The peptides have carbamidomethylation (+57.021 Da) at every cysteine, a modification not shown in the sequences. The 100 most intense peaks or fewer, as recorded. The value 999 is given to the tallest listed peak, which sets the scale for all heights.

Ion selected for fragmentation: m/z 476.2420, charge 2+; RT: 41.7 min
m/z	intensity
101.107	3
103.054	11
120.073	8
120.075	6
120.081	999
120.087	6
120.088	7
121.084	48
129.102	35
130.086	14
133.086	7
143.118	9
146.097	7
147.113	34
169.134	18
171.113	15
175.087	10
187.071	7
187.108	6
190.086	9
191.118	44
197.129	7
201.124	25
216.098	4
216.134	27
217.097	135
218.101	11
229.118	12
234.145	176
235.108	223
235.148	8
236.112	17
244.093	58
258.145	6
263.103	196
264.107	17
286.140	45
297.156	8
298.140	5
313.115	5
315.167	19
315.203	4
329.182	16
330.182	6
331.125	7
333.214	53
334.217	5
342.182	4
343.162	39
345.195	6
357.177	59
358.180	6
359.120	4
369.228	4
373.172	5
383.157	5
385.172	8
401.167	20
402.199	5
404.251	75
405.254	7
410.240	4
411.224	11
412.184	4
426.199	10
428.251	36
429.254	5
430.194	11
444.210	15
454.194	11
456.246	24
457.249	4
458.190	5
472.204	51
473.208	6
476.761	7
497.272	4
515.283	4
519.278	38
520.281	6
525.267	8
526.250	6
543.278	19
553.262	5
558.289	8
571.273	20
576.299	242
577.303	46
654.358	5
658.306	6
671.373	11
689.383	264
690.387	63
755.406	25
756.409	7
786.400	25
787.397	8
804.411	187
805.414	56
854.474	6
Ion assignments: y1+ +K (147.113) | y2+ +S (234.145) | y3+ +V (333.214) | y4+ +A (404.251) | y5+ +D (519.278) | y6+ +G (576.299) | y7+ +L (689.383) | y7++ (345.195) | y8+ +D (804.411) | b2+ +FD (263.103) | y1-H2O+ (129.102) | y1-NH3+ (130.086) | y2-H2O+ (216.134) | y3-H2O+ (315.203) | y6-H2O+ (558.289) | y7-H2O+ (671.373) | y8-H2O+ (786.400) | a2+ (235.108) | internal LG-CO (143.118) | internal LG (171.113) | internal DA (187.071) | internal VS (187.108) | internal DL-CO (201.124) | internal DL (229.118) | internal GDA (244.093) | internal AVS (258.145) | internal DLG (286.140) | internal GDAV (343.162) | internal LGDA (357.177) | internal DAVS (373.172) | internal DLGD (401.167) | imm(K) (101.107) | imm(F) (120.081) | imm(F) isotope (121.084) | y2+ isotope (235.148) | a2+ isotope (236.112) | b2+ isotope (264.107) | y3+ isotope (334.217) | internal LGDA isotope (358.180) | y4+ isotope (405.254) | y5+ isotope (520.281) | y6+ isotope (577.303) | y7+ isotope (690.387) | y8-H2O+ isotope (787.397) | y8+ isotope (805.414)
Match: FDLGDAVSK
Estimated confidence: 0.99
Molecular formula: C42H66N10O15
Calculated mass: 950.4709 Da
Precursor mass error: -1.5 ppm
Explained intensity: 82%
Backbone bonds with an ion: 8 of 8
From protein: Complement C4-B (C4b, P01029)
Location: 917-925
Observed mass: 950.469 Da
Peptide ends: one end was not made by the enzyme

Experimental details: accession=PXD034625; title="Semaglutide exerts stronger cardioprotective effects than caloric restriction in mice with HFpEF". The biological material was derived from Mus musculus. Conditions of this sample: material: blood plasma. Protease for the digest: trypsin. Fragmentation mode: HCD.